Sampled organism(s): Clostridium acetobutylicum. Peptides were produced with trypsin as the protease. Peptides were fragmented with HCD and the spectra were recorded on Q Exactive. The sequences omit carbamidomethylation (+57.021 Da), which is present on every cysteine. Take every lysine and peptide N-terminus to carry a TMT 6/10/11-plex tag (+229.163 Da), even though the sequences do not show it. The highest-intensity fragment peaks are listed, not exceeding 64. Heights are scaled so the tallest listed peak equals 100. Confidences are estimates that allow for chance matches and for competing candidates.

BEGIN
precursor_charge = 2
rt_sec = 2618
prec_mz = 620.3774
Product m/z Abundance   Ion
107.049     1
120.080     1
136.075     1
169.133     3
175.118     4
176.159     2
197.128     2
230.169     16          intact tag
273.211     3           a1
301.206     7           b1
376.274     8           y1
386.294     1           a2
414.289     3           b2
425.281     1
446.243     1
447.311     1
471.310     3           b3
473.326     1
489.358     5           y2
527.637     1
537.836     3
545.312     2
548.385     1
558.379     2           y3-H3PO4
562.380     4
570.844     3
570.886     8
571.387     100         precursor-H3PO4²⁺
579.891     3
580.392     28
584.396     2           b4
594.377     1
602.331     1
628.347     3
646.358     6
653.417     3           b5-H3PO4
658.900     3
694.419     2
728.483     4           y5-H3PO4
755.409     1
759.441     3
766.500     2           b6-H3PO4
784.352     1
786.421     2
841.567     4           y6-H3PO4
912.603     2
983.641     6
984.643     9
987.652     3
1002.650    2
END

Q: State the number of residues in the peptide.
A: 7 residues in total.

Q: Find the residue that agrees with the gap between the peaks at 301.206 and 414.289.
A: The separation is 113.083, consistent with leucine or isoleucine (L/I) at residue mass 113.084.

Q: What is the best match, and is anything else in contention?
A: ALGLS[Phospho]LK - 99%

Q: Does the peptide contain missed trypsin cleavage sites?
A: No.

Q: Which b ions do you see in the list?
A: b1, b2, b3 and b4.